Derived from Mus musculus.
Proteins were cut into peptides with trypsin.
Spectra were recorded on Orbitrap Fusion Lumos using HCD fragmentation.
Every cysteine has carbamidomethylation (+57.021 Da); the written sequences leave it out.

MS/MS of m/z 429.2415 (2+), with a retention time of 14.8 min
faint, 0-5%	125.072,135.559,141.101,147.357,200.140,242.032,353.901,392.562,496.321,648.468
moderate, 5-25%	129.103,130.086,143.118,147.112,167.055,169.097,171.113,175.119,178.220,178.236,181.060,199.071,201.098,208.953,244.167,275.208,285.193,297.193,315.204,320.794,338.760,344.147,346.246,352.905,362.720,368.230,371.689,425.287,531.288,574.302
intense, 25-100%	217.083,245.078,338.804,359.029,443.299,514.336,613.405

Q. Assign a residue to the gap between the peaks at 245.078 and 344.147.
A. Gap 99.069: valine (V), residue mass 99.068.

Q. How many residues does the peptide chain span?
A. Number of residues: 8.

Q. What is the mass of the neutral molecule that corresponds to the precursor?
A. First m/z − 1.00728, then × 2: 856.468 Da.

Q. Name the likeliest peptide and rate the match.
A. DEVAPAKK
Match confidence: confident

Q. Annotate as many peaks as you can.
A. y1-18 = 129.103; y1-17 = 130.086; internal AP-28 = 141.101; internal VA-28 = 143.118; y1 = 147.112; internal AP = 169.097; internal VA = 171.113; internal AK = 200.140; a2 = 217.083; b2 = 245.078; y2 = 275.208; internal PAK = 297.193; b3 = 344.147; y3 = 346.246; y7-18^2 = 362.720; internal APAK = 368.230; y4-18 = 425.287; y4 = 443.299; y5 = 514.336; y6 = 613.405

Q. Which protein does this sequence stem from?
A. ATP-citrate synthase (Acly, Q91V92), residues 462 to 469.

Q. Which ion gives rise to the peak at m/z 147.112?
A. m/z 147.112 is y1: the last residue (K), charge 1+.

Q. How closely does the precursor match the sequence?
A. The theoretical m/z is 429.2400, which gives an error of +3.5 ppm.

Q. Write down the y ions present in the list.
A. y1, y2, y3, y4, y5 and y6.